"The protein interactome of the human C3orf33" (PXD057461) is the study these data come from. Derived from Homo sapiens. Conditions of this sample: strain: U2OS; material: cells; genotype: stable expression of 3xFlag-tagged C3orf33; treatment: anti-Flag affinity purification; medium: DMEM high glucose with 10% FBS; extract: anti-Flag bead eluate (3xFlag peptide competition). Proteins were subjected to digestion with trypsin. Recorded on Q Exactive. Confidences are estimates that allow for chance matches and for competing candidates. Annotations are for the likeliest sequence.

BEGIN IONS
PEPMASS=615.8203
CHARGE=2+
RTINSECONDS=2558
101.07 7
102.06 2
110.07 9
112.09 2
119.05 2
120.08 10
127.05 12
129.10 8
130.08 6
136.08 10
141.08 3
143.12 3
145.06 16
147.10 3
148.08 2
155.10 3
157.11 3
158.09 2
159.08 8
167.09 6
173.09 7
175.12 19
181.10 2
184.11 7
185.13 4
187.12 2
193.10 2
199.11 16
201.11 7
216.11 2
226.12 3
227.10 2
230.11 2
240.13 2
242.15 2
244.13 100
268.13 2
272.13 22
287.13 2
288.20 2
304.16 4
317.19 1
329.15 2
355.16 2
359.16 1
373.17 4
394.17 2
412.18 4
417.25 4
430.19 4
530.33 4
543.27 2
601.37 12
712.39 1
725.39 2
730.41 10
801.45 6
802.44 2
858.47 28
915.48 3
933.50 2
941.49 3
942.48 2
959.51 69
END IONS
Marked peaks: y1 +R (175.12), y2 +E (304.16), y3 +L (417.25), y4 +L (530.33), y5 +A (601.37), y6 +E (730.41), y7 +A (801.45), y8 +G (858.47), y9 +T (959.51), b3 +[Carbamidomethyl]-DVT (373.17), b4 +G (430.19), y1-NH3 (158.09), y2-NH3 (287.13), y6-H2O (712.39), y9-H2O (941.49), y9-NH3 (942.48), b3-H2O (355.16), b4-H2O (412.18), a1 (145.06), a2 (244.13), int AL (185.13), int TGA (230.11), int GAEA (329.15), int TGAE (359.16), imm(E) (102.06), imm(R-NH3) (112.09)
Best match: [Carbamidomethyl]-DVTGAEALLER [low, 55%]; alternatively D[Carbamidomethyl]VTGAEALLER [very low, 10%]
Observed mass: 1229.626 Da